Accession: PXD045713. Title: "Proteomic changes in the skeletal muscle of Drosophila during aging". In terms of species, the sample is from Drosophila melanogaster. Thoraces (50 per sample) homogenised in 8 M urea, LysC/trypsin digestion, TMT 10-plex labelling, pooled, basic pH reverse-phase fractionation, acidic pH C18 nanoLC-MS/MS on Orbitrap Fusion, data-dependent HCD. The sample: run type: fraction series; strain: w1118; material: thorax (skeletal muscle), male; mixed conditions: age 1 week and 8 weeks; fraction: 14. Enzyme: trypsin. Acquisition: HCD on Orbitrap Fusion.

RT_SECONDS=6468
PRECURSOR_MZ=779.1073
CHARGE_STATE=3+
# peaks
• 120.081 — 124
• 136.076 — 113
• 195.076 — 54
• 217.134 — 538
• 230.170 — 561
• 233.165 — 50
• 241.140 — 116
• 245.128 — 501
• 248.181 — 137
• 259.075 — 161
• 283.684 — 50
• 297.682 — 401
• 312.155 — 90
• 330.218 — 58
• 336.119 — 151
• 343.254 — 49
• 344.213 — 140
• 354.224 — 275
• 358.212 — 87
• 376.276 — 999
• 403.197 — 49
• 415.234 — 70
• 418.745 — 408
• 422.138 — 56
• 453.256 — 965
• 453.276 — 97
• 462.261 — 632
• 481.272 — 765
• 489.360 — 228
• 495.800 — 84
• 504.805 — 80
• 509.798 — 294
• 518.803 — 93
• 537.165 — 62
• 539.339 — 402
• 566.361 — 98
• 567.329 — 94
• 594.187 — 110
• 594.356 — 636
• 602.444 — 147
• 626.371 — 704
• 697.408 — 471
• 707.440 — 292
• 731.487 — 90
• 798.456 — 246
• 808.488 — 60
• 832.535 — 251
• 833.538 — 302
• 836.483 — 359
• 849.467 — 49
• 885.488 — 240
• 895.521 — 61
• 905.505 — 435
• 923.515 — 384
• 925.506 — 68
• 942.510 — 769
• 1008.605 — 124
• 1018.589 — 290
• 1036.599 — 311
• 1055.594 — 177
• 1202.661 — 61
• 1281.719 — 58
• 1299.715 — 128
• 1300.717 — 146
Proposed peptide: (+229.16)-NHLLESLPFIGSTASYK(+229.16) (prob. 0.99)
Modified residues: a TMT 6/10/11-plex tag on the N-terminus and a TMT 6/10/11-plex tag on K17
Chemical formula: C102[13C]8H173N23[15N]2O30
Mass error: +0.5 ppm
Matched intensity: 85%
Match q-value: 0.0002
Measured neutral mass: 2334.300 Da
Labelled peaks:
* 120.081 = Imm-F
* 136.076 = Imm-Y
* 217.134 = internal PF-CO
* 230.170 = tag ion
* 241.140 = b2++
* 245.128 = internal PF
* 297.682 = b3++
* 344.213 = b1
* 354.224 = b4++
* 358.212 = internal LPF
* 376.276 = y1
* 415.234 = internal PFIG
* 418.745 = b5++
* 453.256 = b6-H2O++
* 453.276 = a2
* 462.261 = b6++
* 481.272 = b2
* 509.798 = b7-H2O++
* 518.803 = b7++
* 539.339 = y2
* 566.361 = a3
* 567.329 = b8++
* 594.356 = b3
* 626.371 = y3
* 697.408 = y4
* 707.440 = b4
* 798.456 = y5
* 808.488 = a5
* 836.483 = b5
* 885.488 = y6
* 895.521 = a6
* 905.505 = b6-H2O
* 923.515 = b6
* 942.510 = y7
* 1008.605 = a7
* 1018.589 = b7-H2O
* 1036.599 = b7
* 1055.594 = y8
* 1202.661 = y9
* 1299.715 = y10
* 1300.717 = y10 iso1